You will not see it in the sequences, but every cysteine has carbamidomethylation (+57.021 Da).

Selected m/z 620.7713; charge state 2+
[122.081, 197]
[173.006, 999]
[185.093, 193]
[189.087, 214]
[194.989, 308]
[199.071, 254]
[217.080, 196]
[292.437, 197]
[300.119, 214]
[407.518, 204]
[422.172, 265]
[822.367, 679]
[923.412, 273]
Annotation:
422.172 y(3)
822.367 y(7)
923.412 y(8)
217.080 b(2)
199.071 b(2)-H2O
300.119 b(3)-H2O
189.087 a(2)
ID: DTTTGETLCDK [0.90]
PTMs: only the fixed ones
Formula: C48H81N13O23S
Calculated monoisotopic mass: 1239.5289 Da
Precursor mass error: -0.7 ppm
Cleavages seen: 4 of 10
Source protein: Elongation factor G, mitochondrial (THAPSDRAFT_25629, B8CET1)
Position in protein: 470-480
Precursor neutral mass: 1239.528 Da
Residues the ladder does not order: D1-T2, G5-L8, C9-K11

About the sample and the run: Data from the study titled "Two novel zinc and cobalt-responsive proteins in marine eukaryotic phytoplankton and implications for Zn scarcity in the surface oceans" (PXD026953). Conditions of this sample: organism: Thalassiosira pseudonana; strain: CCMP1335; material: whole cells; treatment: zinc added (no cobalt); time: log phase; medium: EDTA-buffered trace metal seawater medium. The digesting enzyme was trypsin. Which instrument? Q Exactive.